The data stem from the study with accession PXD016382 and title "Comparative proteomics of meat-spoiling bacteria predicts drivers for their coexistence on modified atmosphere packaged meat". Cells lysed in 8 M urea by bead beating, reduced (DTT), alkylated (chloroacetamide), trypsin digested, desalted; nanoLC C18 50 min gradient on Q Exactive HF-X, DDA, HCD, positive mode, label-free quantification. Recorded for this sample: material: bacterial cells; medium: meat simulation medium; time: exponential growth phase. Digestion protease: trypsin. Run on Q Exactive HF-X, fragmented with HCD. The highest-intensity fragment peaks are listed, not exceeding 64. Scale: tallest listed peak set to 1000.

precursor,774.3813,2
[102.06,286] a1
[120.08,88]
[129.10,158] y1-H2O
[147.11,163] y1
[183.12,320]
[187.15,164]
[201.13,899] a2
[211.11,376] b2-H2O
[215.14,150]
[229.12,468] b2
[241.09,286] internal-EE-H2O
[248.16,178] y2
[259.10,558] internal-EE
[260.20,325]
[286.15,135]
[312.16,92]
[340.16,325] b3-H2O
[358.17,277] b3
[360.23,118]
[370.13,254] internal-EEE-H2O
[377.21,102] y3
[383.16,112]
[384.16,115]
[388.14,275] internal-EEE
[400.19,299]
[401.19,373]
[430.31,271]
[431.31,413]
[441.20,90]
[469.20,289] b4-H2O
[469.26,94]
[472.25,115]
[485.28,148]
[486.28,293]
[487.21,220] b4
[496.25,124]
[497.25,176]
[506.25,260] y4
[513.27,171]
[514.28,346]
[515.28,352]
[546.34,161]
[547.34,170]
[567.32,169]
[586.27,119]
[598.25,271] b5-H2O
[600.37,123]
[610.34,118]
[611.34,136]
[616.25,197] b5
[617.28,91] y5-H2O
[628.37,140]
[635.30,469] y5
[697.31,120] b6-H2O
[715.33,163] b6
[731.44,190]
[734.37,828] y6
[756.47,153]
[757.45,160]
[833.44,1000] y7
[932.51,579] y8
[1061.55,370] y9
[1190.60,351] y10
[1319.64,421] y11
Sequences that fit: {"EVEEEVVVEEETK": "99%"}
Elemental formula: C65H106N14O29
Mass error: +14.9 ppm
Matched intensity: 61%
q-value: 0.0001
Protein match: Large-conductance mechanosensitive channel (mscL, A0A1D2LUI0)
Observed mass: 1546.748 Da